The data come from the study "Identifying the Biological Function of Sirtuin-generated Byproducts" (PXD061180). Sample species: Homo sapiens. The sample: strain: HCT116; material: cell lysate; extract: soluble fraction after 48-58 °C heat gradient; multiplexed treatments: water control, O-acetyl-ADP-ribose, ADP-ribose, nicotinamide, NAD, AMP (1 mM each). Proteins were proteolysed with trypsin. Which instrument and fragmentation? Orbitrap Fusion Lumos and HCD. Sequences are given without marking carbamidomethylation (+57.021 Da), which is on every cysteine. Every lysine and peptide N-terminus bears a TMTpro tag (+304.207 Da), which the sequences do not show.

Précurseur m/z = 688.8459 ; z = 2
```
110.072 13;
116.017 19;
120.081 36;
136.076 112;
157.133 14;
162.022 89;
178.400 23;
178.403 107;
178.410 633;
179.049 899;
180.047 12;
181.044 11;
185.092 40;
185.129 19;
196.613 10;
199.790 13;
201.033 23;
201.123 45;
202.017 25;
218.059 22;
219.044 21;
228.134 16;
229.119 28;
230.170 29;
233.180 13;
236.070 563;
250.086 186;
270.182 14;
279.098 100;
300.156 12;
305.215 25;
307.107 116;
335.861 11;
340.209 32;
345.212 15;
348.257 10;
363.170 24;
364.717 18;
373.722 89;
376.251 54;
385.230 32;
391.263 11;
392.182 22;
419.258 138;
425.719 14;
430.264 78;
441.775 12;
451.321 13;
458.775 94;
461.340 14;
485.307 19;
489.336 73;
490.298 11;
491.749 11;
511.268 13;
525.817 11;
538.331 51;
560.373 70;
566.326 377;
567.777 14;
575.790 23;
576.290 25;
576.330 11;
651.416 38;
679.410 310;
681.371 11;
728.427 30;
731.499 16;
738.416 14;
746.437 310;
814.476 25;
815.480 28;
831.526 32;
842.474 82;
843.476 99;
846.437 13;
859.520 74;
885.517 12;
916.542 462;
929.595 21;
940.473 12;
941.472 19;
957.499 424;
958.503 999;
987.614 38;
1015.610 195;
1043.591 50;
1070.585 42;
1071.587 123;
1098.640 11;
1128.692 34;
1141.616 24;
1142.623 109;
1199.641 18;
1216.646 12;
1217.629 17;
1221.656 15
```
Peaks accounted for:
179.05,y1
236.07,y2
957.50,b5
566.33,b2
679.41,b3
419.26,b1
307.11,y3
136.08,imm. Y
842.47,b4
538.33,a2
1070.59,b6
651.42,a3
120.08,imm. F
814.48,a4
305.22,intact tag
1141.62,b7
392.18,internal LYD
218.06,y2-H2O
940.47,b5-NH3
300.16,internal DIA
391.26,a1
Ranked matches:
1. NFLYDIAGC (99%)
Chemical formula: C56[13C]7H94N12[15N]2O18S
Monoisotopic mass: 1375.6767 Da
Matched intensity: 40%
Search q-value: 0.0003
Source protein: GMP synthase [glutamine-hydrolyzing] (GMPS, P49915)
Protein positions: 205-213
Measured neutral mass: 1375.677 Da
Specificity: one end was not made by the enzyme